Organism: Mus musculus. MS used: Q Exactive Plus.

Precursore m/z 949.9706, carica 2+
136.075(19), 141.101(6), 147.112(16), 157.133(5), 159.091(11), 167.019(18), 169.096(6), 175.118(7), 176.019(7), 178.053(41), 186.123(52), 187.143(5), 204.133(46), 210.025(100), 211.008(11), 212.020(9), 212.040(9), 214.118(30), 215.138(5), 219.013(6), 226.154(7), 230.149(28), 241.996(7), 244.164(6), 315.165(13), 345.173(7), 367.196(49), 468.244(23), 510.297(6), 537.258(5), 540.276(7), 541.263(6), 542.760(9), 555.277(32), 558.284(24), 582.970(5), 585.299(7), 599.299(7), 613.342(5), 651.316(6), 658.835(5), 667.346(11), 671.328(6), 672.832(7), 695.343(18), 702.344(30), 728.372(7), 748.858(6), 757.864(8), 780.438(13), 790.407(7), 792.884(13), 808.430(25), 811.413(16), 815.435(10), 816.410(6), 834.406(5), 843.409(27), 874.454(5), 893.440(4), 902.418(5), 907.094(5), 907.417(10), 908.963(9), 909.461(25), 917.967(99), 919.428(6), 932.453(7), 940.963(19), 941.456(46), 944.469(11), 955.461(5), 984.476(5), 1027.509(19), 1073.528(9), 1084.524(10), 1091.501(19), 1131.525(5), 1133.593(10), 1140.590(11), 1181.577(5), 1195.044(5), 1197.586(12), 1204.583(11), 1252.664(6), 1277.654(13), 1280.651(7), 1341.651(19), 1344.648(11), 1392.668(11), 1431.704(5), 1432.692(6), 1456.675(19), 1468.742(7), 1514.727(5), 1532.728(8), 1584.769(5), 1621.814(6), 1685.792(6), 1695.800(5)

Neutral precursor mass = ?
Evaluating 2 × (m/z − 1.00728) gives 1897.927 Da.

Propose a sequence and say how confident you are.
NVTKDHIM(+15.99)EIFSTYGK, probability 0.99

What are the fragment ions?
* 147.11 = y1+
* 204.13 = y2+
* 367.20 = y3+
* 468.24 = y4+
* 555.28 = y5+
* 702.34 = y6+
* 815.44 = y7+
* 944.47 = y8+
* 1091.50 = y9+
* 1204.58 = y10+
* 1341.65 = y11+
* 671.33 = y11++
* 1456.68 = y12+
* 1584.77 = y13+
* 792.88 = y13++
* 843.41 = y14++
* 214.12 = b2+
* 315.17 = b3+
* 558.28 = b5+
* 695.34 = b6+
* 808.43 = b7+
* 955.46 = b8+
* 542.76 = b9++
* 1197.59 = b10+
* 599.30 = b10++
* 1344.65 = b11+
* 672.83 = b11++
* 1431.70 = b12+
* 1532.73 = b13+
* 1695.80 = b14+
* 537.26 = y5-H2O+
* 1027.51 = y9-CH4SO+
* 1140.59 = y10-CH4SO+
* 1277.65 = y11-CH4SO+
* 1392.67 = y12-CH4SO+
* 1621.81 = y14-CH4SO+
* 811.41 = y14-CH4SO++
* 834.41 = y14-H2O++
* 540.28 = b5-H2O+
* 541.26 = b5-NH3+
* 790.41 = b7-H2O+
* 1133.59 = b10-CH4SO+
* 1280.65 = b11-CH4SO+
* 1468.74 = b13-CH4SO+
* 1514.73 = b13-H2O+
* 757.86 = b13-H2O++
* 186.12 = a2+
* 667.35 = a6+
* 780.44 = a7+
* 917.97 = precursor-CH4SO++
* 940.96 = precursor-H2O++
* 941.46 = precursor-NH3++
* 230.15 = int(TK)
* 345.17 = int(TKD)
* 136.08 = imm. Y
* 1432.69 = b12+ 13C